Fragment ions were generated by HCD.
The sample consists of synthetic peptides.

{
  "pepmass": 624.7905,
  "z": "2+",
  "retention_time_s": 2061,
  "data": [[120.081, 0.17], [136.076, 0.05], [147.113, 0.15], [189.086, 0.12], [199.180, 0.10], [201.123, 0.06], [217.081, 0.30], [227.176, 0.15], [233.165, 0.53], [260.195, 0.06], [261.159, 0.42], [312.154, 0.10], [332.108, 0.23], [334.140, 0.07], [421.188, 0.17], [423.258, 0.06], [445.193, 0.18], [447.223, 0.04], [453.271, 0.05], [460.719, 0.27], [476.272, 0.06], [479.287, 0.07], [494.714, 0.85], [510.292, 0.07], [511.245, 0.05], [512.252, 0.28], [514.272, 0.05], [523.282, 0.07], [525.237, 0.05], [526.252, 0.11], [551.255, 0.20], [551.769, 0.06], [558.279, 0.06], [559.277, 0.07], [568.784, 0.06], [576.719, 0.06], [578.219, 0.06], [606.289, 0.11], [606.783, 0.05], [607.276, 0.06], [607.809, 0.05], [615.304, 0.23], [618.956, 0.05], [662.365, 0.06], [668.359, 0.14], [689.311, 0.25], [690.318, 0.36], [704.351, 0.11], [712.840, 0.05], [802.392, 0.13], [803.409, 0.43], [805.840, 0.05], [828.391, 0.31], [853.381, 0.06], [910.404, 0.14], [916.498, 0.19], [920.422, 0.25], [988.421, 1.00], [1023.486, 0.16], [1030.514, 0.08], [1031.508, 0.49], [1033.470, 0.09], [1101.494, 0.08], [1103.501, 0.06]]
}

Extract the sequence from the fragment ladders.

Precursor (2+) at m/z 624.7905: neutral mass 1247.566 Da.

y ions: C-terminus first, starting mass water plus a proton (19.018):
y1 147.113: +128.095 = K
y2 260.195: +113.082 = L/I
y3 423.258: +163.063 = Y
y4 510.292: +87.034 = S
y6 668.359: +158.067 = a gap, perhaps A + S, or G + T
y7 828.391: +160.032 = C(+57.02)
y8 988.421: +160.030 = C(+57.02)
y9 1101.494: +113.073 = L/I
The last y ion falls 147.08 short of MH+, which corresponds to F

Start at 1.007 (a proton) and follow the b series from the N-terminus:
b2 261.159: +260.152 = a gap, perhaps F + L/I
b3 421.188: +160.029 = C(+57.02)

So far the sequence reads FLC[Carbamidomethyl]C[Carbamidomethyl]<gap 158.067>SYLK, with masses in place of the unread parts. L = Leu or Ile.

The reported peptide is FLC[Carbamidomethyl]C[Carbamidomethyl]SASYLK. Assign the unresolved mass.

The gap of 158.067 is SA, calculated 158.069.
Whole peptide: calculated 1247.568 Da, measured 1247.566.

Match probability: 99%
Explained peaks: [(988.421, "y8"), (494.714, "y8^2+"), (233.165, "a2"), (261.159, "b2"), (828.391, "y7"), (551.255, "y9^2+"), (120.081, "Imm-F"), (421.188, "b3"), (147.113, "y1"), (668.359, "y6"), (1101.494, "y9"), (510.292, "y4"), (260.195, "y2"), (423.258, "y3"), (136.076, "Imm-Y")]